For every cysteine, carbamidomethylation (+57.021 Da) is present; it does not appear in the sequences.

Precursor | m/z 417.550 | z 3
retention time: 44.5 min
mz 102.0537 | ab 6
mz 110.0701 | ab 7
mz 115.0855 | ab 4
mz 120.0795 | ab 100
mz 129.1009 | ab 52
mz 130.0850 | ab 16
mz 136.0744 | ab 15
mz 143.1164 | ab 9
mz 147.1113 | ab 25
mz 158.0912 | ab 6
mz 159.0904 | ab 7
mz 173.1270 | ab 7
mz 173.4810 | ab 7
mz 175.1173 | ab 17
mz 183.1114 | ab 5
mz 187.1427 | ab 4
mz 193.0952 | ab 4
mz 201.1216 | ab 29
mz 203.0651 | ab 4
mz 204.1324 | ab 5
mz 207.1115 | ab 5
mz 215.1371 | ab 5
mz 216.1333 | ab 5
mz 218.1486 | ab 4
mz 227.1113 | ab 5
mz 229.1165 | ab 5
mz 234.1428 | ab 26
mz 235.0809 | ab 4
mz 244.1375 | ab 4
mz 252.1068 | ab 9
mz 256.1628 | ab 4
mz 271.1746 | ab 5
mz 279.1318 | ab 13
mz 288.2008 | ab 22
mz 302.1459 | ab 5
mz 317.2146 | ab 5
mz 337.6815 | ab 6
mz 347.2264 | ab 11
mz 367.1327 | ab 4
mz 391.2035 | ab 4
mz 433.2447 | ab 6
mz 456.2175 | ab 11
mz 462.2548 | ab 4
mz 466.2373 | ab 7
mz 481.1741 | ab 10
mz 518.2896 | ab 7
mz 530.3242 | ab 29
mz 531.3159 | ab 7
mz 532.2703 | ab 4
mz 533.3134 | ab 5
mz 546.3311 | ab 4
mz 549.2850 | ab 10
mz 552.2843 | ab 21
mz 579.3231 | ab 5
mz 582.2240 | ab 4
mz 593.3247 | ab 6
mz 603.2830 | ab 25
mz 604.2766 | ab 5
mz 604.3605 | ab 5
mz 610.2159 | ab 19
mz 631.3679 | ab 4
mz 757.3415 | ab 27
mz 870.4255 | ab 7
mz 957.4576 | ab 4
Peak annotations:
- 147.1113: y1
- 234.1428: y2
- 347.2264: y3
- 462.2548: y4
- 549.2850: y5
- 552.2843: y10^2
- 391.2035: b3
- 603.2830: b5
- 302.1459: b5^2
- 129.1009: y1-18
- 130.0850: y1-17
- 216.1333: y2-18
- 207.1115: a2
- 456.2175: int. SRPD
- 120.0795: imm. F
Candidate: FSRPDVSDLSK
Chance of being right: 0.99
Chemical formula: C54H87N15O19
Matched intensity: 45%
Backbone bonds with an ion: 8 of 10
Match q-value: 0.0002
Stretches of unproven order: S2-R3, P4-D5
Apparently also in the isolation window: NHDNEIIELR/3 at m/z 418.21, with y1 175.1173, b2 252.1068, y2 288.2008, b3 367.1327, b4 481.1741, y4 530.3242, b5 610.2159

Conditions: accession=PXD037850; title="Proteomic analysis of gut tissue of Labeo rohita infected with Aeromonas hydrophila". Sample origin: Labeo rohita. Conditions of this sample: material: intestine tissue; treatment: vehicle (PBS injection); time: 48 hours post infection. The digesting enzyme was trypsin. Fragmentation was carried out by HCD, with Orbitrap Fusion as the instrument.